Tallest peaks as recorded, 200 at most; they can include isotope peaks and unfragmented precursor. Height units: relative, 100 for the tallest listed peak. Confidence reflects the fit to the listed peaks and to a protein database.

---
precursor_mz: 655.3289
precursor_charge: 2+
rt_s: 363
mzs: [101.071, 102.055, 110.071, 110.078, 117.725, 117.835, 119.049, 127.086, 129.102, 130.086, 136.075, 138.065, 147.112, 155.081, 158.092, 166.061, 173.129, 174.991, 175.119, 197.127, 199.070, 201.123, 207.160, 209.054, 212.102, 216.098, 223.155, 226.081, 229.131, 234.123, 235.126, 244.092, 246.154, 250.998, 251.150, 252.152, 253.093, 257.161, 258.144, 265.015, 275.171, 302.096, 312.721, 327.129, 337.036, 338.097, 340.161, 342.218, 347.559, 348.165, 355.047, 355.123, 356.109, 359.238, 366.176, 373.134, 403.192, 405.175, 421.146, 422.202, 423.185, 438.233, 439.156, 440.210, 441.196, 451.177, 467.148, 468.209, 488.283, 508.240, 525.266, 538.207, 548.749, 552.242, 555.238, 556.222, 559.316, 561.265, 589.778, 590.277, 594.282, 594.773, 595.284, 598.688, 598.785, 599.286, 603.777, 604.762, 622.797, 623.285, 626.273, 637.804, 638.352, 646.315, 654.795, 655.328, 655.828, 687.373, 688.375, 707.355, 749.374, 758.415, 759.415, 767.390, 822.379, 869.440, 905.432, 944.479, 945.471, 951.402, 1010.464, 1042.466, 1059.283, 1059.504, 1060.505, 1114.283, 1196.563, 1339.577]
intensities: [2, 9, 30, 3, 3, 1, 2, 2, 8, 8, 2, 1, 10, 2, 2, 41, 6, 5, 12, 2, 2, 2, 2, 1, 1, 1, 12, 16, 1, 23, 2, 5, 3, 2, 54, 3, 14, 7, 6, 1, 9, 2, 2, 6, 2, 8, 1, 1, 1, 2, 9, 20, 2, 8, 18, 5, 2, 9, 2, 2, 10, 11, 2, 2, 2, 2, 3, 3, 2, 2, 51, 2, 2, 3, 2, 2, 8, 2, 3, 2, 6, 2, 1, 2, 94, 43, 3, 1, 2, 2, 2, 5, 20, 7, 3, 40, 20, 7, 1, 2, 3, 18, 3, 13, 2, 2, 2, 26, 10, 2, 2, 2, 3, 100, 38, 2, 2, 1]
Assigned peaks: imm(Q) = 101.071; imm(E) = 102.055; imm(H) = 110.071; y1-NH3 = 158.092; y1 = 175.119; a2 = 223.155; y2-NH3 = 229.131; y2 = 246.154; b2 = 251.150; b2 13C = 252.152; internal HD = 253.093; internal DE(+57.02) = 302.096; y3-NH3 = 342.218; b3-H2O = 348.165; internal DE(+57.02)A-H2O = 355.123; y3 = 359.238; b3 = 366.176; internal DE(+57.02)A = 373.134; internal HDE(+57.02)-H2O = 421.146; internal HDE(+57.02) = 439.156; y4 = 488.283; b4 = 552.242; y5 = 559.316; y10-H2O^2+ = 589.778; y10-H2O^2+ 13C = 590.277; a5 = 595.284; y10^2+ = 598.785; y10^2+ 13C = 599.286; b5 = 623.285; p-H2O^2+ = 646.315; p^2+ = 655.328; p^2+ 13C = 655.828; y6 = 687.373; y6 13C = 688.375; y7 = 758.415; y7 13C = 759.415; b7 = 822.379; y8 = 944.479; b8 = 951.402; y9-NH3 = 1042.466; y9 = 1059.504; y9 13C = 1060.505; y10 = 1196.563
Best candidate: IHDE(+57.02)AQAELAR
Reliability: 90%
Molecular formula: C54H88N18O20 | Precursor error: +0.8 ppm | Cleavages seen: 10 of 10 | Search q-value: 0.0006 | Protein match: Major vault protein alpha (mvpA, P34118) | Species: Dictyostelium discoideum | Observed mass: 1308.643 Da | Residues the ladder does not order: none

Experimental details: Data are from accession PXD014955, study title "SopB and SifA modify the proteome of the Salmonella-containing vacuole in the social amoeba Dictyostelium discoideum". Species in the dataset: Dictyostelium discoideum and Salmonella enterica subsp. enterica serovar Typhimurium str. 14028S. The digest was prepared with trypsin. These are HCD spectra acquired on Q Exactive.